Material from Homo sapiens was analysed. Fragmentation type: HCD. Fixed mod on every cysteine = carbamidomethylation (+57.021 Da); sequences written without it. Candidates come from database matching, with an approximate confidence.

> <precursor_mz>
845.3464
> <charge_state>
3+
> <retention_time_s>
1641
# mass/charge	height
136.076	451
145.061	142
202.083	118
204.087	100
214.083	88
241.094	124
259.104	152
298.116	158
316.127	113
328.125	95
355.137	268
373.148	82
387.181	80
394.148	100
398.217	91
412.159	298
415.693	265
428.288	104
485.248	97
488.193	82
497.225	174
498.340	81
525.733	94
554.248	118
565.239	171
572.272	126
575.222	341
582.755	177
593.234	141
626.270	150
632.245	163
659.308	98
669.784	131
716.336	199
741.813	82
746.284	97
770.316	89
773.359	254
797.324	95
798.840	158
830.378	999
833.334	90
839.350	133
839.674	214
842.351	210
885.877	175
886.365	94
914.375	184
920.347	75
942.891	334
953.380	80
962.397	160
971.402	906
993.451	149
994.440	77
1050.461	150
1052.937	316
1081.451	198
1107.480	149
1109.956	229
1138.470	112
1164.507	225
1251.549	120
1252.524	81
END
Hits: {"SGGGGGGYGGGSSGGGSSSGGGYGGGSSSGGHK": 0.99}
Chemical formula: C97H144N36O45 | Monoisotopic mass: 2533.0086 Da | Matched intensity: 91% | Cleavages seen: 27 of 32 | From protein: Keratin, type I cytoskeletal 10 (KRT10, P13645) | Position in protein: 535-567 | Neutral mass: 2533.017 Da
Peaks accounted for:
- 830.378: y10
- 971.402: y25^2+
- 136.076: Y immonium
- 575.222: b8-18
- 942.891: y24^2+
- 1052.937: y26^2+
- 412.159: b7-18
- 355.137: b6-18
- 415.693: y10^2+
- 773.359: y9
- 1109.956: y28^2+
- 1164.507: y14
- 839.674: prec-17^3+
- 842.351: y21^2+
- 716.336: y8
- 1081.451: y27^2+
- 914.375: y23^2+
- 582.755: y14^2+
- 885.877: y22^2+
- 497.225: y11^2+
- 565.239: a8
- 632.245: b9-18
- 962.397: y25-18^2+
- 298.116: b5-18
- 798.840: y20^2+
- 259.104: b4
- 1050.461: y12
- 626.270: y15^2+
- 1107.480: y13
- 993.451: y11
- 145.061: b2
- 593.234: b8
- 839.350: prec-18^3+
- 669.784: y16^2+
- 572.272: y6
- 241.094: b4-18
- 1251.549: y15
- 554.248: y13^2+
- 202.083: b3
- 316.127: b5
- 1138.470: y29^2+
- 659.308: y7
- 485.248: y5
- 746.284: b11-18
- 797.324: y31^3+
- 525.733: y12^2+
- 398.217: y4
- 833.334: b12-18
- 770.316: y19^2+
- 373.148: b6
- 741.813: y18^2+
- 387.181: y9^2+
- 920.347: b13-18